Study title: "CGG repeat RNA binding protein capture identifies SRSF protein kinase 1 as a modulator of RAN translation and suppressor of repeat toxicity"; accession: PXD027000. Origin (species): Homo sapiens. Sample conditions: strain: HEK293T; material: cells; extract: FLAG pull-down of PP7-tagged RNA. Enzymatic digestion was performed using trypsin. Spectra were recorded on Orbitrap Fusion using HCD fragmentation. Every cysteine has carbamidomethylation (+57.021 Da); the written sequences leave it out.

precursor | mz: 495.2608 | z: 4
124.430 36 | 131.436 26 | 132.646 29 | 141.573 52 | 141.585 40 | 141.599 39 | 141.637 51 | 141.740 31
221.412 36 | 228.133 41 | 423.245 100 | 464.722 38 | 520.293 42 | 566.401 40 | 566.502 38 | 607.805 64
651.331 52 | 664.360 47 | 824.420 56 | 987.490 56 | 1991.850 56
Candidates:
1. K[Label:13C(6)15N(2)]TGQPMINLYTDR[Label:13C(6)15N(4)]ETGK[Label:13C(6)15N(2)], fairly confident, 90%
Mods: a heavy SILAC label on K1, a heavy SILAC label on R13 and a heavy SILAC label on K17; Molecular formula: C65[13C]18H138N16[15N]8O28S; Error: -3.0 ppm; Explained intensity: 47%; Protein match: RNA-binding protein FUS (FUS, P35637); Position in protein: 316-332; Residues the ladder does not order: K1-Q4, N8-L9, T11-K17
Ion assignments:
124.430 36 = n/a | 131.436 26 = n/a | 132.646 29 = n/a | 141.573 52 = n/a | 141.585 40 = n/a | 141.599 39 = n/a | 141.637 51 = n/a | 141.740 31 = n/a
221.412 36 = n/a | 228.133 41 = int. IN | 423.245 100 = b4 | 464.722 38 = n/a | 520.293 42 = b5 | 566.401 40 = n/a | 566.502 38 = n/a | 607.805 64 = y10^2+
651.331 52 = b6 | 664.360 47 = y11^2+ | 824.420 56 = y7 | 987.490 56 = y8 | 1991.850 56 = n/a